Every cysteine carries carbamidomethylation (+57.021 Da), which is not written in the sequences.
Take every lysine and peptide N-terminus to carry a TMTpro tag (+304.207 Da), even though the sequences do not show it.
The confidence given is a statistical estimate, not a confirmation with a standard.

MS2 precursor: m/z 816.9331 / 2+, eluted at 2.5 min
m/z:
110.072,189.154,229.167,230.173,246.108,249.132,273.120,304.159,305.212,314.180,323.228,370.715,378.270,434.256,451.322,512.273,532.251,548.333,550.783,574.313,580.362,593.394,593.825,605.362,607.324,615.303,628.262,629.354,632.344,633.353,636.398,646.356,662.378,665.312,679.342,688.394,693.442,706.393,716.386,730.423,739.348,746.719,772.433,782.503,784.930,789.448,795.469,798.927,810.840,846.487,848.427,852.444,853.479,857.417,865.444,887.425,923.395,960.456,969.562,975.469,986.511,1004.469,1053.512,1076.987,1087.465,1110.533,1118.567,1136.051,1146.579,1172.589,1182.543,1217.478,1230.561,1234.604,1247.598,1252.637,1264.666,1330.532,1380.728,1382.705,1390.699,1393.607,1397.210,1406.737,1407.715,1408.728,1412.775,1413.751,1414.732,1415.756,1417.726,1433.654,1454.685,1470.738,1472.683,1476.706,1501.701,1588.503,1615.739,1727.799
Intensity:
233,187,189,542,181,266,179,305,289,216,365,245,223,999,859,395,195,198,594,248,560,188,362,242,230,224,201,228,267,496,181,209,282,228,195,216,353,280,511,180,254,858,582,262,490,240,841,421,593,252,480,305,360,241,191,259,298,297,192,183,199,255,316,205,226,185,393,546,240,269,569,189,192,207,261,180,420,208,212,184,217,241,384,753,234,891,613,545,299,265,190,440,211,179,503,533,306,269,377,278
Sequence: EQAM(ox)CLEK
ID confidence: 99%
PTMs: oxidation on M4; Elemental formula: C56[13C]14H119N13[15N]4O22S2; Calculated mass: 1631.8508 Da; Cleavages seen: 6 of 7; Protein: Pituitary adenylate cyclase-activating polypeptide type I receptor (ADCYAP1R1, P41586); Species: Homo sapiens
Fragment assignments: 434.256 b1+, 451.322 y1+, 1182.543 b7+, 580.362 y2+, 716.386 b4-CH4SO+, 633.353 b3+, 784.930 parent-CH4SO++, 853.479 y4+, 693.442 y3+, 1053.512 b6+, 923.395 b5-NH3+, 305.212 intact tag, 605.362 a3+

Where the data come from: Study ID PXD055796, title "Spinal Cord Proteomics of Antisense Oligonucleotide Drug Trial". The sample originates from Homo sapiens. Proteolytic enzyme: trypsin. Precursors were fragmented using HCD; instrument: Orbitrap Astral.